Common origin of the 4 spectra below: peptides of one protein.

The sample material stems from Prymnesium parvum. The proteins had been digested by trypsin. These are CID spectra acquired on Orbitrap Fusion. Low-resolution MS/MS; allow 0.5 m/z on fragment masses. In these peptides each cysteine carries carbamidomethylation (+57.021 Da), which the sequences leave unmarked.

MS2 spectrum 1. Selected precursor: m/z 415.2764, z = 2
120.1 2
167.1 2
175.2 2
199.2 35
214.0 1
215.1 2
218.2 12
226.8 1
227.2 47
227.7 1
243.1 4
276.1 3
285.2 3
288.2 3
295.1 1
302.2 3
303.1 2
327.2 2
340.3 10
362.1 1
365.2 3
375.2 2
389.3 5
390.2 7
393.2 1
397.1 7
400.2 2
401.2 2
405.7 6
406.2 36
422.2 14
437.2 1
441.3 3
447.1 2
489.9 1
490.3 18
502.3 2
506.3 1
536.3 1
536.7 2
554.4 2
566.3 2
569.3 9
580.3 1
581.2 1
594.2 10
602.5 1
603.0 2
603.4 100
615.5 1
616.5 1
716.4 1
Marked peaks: [(175.2, "y1"), (199.2, "a2"), (227.2, "b2"), (276.1, "y2"), (302.2, "y5^2"), (340.3, "b3"), (389.3, "y3"), (406.2, "precursor-H2O^2"), (441.3, "b4"), (490.3, "y4"), (603.4, "y5")]
Possible identities:
- LIITLTR, probability 99%

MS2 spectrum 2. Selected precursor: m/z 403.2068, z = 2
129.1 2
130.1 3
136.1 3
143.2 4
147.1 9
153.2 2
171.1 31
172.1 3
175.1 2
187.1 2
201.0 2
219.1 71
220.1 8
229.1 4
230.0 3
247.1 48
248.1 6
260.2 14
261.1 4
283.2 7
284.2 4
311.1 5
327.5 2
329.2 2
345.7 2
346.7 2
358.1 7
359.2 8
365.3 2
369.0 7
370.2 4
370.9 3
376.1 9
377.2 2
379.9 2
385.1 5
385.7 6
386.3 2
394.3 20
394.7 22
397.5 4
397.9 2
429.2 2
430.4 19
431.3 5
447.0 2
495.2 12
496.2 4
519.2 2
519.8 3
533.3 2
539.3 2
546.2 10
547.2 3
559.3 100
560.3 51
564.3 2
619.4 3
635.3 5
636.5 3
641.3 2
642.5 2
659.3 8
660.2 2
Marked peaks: [(129.1, "y1-H2O"), (130.1, "y1-NH3"), (147.1, "y1"), (219.1, "a2"), (229.1, "b2-H2O"), (247.1, "b2"), (260.2, "y2"), (358.1, "b3-H2O"), (359.2, "y3"), (376.1, "b3"), (377.2, "b3 13C"), (394.3, "precursor-H2O^2"), (429.2, "b4-H2O"), (430.4, "y4"), (431.3, "y4 13C"), (546.2, "b5"), (547.2, "b5 13C"), (559.3, "y5"), (659.3, "b6"), (660.2, "b6 13C")]
Possible identities:
- DMEAVLK, probability 99%

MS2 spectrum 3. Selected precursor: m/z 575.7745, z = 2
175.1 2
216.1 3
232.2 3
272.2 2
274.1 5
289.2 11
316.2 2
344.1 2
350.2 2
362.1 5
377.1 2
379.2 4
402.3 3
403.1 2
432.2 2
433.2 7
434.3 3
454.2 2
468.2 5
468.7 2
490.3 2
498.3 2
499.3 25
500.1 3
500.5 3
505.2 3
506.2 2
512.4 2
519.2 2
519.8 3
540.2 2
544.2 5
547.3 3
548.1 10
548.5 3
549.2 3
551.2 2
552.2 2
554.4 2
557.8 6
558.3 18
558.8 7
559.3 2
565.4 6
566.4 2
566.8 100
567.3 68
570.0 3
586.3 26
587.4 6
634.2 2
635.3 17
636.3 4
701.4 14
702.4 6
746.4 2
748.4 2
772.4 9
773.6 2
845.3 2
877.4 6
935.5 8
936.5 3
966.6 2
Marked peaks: [(175.1, "y1"), (216.1, "b2"), (232.2, "y2"), (272.2, "y3-NH3"), (289.2, "y3"), (362.1, "b3-NH3"), (379.2, "b3"), (402.3, "y4"), (432.2, "b4-H2O"), (433.2, "b4-NH3"), (468.2, "y9^2"), (499.3, "y5"), (500.1, "y5 13C"), (547.3, "b5-H2O"), (548.1, "b5-NH3"), (565.4, "b5"), (566.4, "b5 13C"), (566.8, "precursor-H2O^2"), (586.3, "y6"), (587.4, "y6 13C"), (635.3, "b6-NH3"), (636.3, "b6-NH3 13C"), (701.4, "y7"), (702.4, "y7 13C"), (772.4, "y8"), (773.6, "y8 13C"), (935.5, "y9"), (936.5, "y9 13C")]
Possible identities:
- QSYADSPLGGR, probability 99%

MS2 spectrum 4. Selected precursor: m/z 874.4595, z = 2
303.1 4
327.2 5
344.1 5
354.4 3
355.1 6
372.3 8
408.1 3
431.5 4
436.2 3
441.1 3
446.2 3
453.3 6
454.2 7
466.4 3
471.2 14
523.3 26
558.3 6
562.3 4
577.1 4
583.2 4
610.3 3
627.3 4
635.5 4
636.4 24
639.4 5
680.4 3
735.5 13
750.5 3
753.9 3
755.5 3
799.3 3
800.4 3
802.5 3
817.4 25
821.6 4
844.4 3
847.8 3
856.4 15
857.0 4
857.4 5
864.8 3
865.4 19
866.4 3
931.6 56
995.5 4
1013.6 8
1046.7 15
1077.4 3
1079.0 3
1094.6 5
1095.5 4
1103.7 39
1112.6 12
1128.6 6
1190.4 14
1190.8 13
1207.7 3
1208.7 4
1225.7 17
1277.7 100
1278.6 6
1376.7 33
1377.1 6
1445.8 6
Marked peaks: [(303.1, "y3"), (355.1, "b4-NH3"), (372.3, "b4"), (453.3, "b5-H2O"), (454.2, "b5-NH3"), (471.2, "b5"), (523.3, "y5"), (558.3, "b6"), (627.3, "b7-H2O"), (636.4, "y6"), (639.4, "y13^2"), (735.5, "y7"), (799.3, "b9-H2O"), (817.4, "b9"), (865.4, "precursor-H2O^2"), (931.6, "y9"), (995.5, "b11-H2O"), (1013.6, "b11"), (1046.7, "y10"), (1094.6, "b12-H2O"), (1103.7, "y11"), (1112.6, "b12"), (1190.8, "y12"), (1207.7, "b13-H2O"), (1208.7, "b13-NH3"), (1225.7, "b13"), (1277.7, "y13"), (1278.6, "y13 13C"), (1376.7, "y14"), (1445.8, "b15")]
Possible identities:
- SNGLVSSGDPVVLGYGVK, probability 99%

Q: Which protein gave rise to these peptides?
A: Pyruvate kinase (AB1Y20_006567, A0AB34IXT3).

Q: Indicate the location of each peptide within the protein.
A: QSYADSPLGGR (98-108), DMEAVLK (967-973), LIITLTR (997-1003), SNGLVSSGDPVVLGYGVK (1068-1085).

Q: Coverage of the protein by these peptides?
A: Sequence coverage is 4% (43 of 1100 residues).